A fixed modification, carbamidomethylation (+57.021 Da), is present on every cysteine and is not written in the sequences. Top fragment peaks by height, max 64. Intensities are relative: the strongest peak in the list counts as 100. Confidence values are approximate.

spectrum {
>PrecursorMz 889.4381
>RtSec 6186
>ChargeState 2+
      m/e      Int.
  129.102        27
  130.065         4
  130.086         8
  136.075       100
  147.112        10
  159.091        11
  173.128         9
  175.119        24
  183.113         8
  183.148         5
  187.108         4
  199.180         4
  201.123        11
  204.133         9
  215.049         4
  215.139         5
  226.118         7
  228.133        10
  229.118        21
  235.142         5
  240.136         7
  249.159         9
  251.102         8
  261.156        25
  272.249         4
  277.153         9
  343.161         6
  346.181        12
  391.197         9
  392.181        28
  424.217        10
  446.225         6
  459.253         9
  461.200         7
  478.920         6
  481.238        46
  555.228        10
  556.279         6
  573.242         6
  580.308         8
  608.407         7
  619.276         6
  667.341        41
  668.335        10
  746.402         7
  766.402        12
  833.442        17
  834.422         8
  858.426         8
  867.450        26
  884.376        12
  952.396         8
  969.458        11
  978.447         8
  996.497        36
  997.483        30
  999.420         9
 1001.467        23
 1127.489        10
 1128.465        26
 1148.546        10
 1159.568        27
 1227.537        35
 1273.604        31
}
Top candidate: LDYLNYETVSVGYGGK 99%
Formula: C81H120N18O27
Cleavages seen: 14 of 15
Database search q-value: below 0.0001
Order not shown by the fragments: L1-D2
Interpreted peaks: 136.08 (Imm-Y), 481.24 (y5+), 667.34 (y7+), 996.50 (y10+), 1273.60 (y12+), 392.18 (b3+), 1159.57 (y11+), 129.10 (y1-H2O+), 867.45 (y9+), 261.16 (y3+), 229.12 (b2+), 766.40 (y8+), 201.12 (a2+), 424.22 (y4+), 147.11 (y1+), 228.13 (int(LN)), 249.16 (int(YL-CO)), 277.15 (int(YL)), 391.20 (int(YLN)), 204.13 (y2+), 580.31 (y6+), 130.09 (y1-NH3+), 187.11 (y2-NH3+)

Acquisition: The material is from Mytilus edulis. Sample details: material: digestive gland mitochondria; extract: phosphoprotein enrichment; treatment: normoxic control. Protease for the digest: trypsin. Tandem mass spectra were obtained on Q Exactive.